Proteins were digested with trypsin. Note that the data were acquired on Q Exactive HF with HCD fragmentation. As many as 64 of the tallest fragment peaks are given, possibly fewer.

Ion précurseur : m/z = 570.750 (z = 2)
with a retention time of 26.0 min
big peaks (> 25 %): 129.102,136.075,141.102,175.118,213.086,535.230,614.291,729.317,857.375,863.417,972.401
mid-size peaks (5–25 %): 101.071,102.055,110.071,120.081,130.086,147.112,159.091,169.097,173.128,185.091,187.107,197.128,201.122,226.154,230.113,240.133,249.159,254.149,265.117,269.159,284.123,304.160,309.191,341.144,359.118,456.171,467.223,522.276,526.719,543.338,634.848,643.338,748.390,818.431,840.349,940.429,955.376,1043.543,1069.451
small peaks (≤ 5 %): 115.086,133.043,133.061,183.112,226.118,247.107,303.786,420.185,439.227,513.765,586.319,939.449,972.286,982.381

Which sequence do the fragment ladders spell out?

Since the precursor at m/z 570.750 has charge 2+, its neutral mass is 1139.485 Da.

y series read C-terminus first; origin at water plus a proton (19.018):
y1 175.118: +156.100 = R
y2 304.160: +129.042 = E
y3 467.223: +163.063 = Y
y4 614.291: +147.068 = F
y5 729.317: +115.026 = D
y6 857.375: +128.058 = Q
y7 972.401: +115.026 = D
y8 1069.451: +97.050 = P
Subtract the last y ion from the whole peptide (MH+): 71.04 = A

b series, read from the N-terminus, beginning at a proton (1.007):
b2 169.097: +168.090 = tentatively A + P, order unknown
b3 284.123: +115.026 = D

The matched sequence, APDQDFYER, has a theoretical mass of 1139.488 Da.

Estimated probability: 99%
Matched peaks:
y1 +R: 175.12
y2 +E: 304.16
y3 +Y: 467.22
y4 +F: 614.29
y5 +D: 729.32
y6 +Q: 857.38
y7 +D: 972.40
y8 +P: 1069.45
y8++: 535.23
b2 +AP: 169.10
b3 +D: 284.12
y6-NH3: 840.35
y6-H2O++: 420.19
y7-NH3: 955.38
y8-NH3++: 526.72
a2: 141.10
PD-CO internal: 185.09
PD internal: 213.09
PDQ internal: 341.14
DQD internal: 359.12
PDQD internal: 456.17
immonium Q: 101.07
immonium E: 102.06
immonium F: 120.08
immonium Y: 136.08